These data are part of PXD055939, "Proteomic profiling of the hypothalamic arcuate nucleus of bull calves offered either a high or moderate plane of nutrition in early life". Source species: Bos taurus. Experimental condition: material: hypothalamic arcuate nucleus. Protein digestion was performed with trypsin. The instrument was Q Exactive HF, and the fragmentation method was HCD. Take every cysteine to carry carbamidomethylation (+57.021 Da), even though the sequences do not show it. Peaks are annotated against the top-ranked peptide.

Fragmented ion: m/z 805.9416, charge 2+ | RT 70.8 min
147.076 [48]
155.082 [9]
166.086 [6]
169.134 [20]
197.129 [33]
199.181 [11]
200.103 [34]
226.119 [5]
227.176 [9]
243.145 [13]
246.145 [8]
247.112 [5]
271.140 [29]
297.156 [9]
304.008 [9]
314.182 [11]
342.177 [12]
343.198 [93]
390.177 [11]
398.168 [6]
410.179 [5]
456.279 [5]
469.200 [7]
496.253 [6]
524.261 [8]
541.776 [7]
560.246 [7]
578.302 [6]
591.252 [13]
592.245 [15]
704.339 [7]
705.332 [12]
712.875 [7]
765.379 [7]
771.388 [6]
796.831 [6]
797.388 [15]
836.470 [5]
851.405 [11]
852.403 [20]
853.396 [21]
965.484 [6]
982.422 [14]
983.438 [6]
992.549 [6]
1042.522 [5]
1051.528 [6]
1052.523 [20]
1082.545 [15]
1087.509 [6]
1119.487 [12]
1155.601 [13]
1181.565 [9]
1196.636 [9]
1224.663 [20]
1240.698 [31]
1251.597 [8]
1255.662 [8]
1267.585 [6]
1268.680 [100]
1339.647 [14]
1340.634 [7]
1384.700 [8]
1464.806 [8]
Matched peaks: {"147.076": "y1", "246.145": "y2", "343.198": "y3", "456.279": "y4", "1255.662": "y11", "1384.700": "y12", "227.176": "b2", "1155.601": "b10", "578.302": "b10++", "1268.680": "b11", "1464.806": "b13", "199.181": "a2"}
Candidate sequences:
#1 LLEGEENRITIPVQ (confidence 0.85)
Modifications: none; Monoisotopic mass: 1609.8675 Da; Matched intensity: 34%; Backbone bonds with an ion: 6 of 13; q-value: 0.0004; Neutral mass: 1609.869 Da; Peptide ends: one end was not made by the enzyme; Order taken from the database: G4-T10